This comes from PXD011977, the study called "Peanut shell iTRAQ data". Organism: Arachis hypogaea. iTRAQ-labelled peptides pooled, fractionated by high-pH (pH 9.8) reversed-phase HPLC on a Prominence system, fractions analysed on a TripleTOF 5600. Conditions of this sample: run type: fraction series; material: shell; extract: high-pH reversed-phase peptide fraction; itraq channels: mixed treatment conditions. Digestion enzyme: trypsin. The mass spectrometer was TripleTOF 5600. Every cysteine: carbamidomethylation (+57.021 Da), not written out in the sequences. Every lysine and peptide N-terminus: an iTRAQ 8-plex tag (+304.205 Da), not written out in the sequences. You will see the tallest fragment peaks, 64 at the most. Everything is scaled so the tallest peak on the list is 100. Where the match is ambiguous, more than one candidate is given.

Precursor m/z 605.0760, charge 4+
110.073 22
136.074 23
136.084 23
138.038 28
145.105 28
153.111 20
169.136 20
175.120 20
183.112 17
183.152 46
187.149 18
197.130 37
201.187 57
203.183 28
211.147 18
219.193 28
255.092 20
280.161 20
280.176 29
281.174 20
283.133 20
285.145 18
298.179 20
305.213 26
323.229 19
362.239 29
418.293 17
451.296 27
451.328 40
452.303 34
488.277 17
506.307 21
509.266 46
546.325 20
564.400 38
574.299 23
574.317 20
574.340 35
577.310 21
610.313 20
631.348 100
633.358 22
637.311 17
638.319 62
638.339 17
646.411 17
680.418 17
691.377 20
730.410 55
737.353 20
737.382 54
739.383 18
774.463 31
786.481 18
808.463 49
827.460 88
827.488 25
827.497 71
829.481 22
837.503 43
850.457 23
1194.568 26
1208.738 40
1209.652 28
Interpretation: GM(ox)EVIDTGAPLSVPVGGATLGR
Reliability: probable, 90%
Theoretical neutral mass: 2416.2939 Da; Error: -7.8 ppm; Matched intensity: 30%; Bonds covered: 10 of 21; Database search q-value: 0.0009; Measured neutral mass: 2416.275 Da; Residues whose order the peaks leave open: D6-V13, G17-G21
Assigned peaks: 175.120: y1 | 305.213: tag ion | 362.239: b1 | 509.266: b2 | 574.317: b3-CH4SO | 574.340: y6 | 610.313: a3 | 631.348: y7 | 638.319: b3 | 730.410: y8 | 737.382: b4 | 827.460: y9 | 850.457: b5